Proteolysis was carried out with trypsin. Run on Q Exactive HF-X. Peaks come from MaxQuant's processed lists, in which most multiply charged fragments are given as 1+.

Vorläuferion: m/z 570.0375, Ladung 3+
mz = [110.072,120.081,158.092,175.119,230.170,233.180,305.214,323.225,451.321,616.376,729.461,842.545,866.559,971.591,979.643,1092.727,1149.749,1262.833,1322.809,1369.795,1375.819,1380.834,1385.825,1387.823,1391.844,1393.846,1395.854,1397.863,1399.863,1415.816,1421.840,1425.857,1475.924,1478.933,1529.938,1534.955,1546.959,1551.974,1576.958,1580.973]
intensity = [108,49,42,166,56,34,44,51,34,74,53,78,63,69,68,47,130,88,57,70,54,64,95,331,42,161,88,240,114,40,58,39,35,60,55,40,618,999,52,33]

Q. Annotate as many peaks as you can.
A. 175.119 -> y1 +R; 616.376 -> y6; 729.461 -> y7 +I; 842.545 -> y8 +L; 971.591 -> y9 +E; 866.559 -> b2 +(tmtpro)-K(tmtpro)E; 979.643 -> b3 +L; 1092.727 -> b4 +I; 1149.749 -> b5 +G; 1262.833 -> b6 +I; 158.092 -> y1-NH3; 305.214 -> cleaved tag

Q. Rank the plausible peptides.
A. {"(tmtpro)-K(tmtpro)ELIGILSAR": "99%"}

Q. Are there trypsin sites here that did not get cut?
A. 1 skipped, after K1.

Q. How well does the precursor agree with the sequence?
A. The error is +0.2 ppm, given a calculated m/z of 570.0374.

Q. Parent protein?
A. Succinate--hydroxymethylglutarate CoA-transferase-like (LOC112541744, A0A9F5N4E3), residues 67 to 76.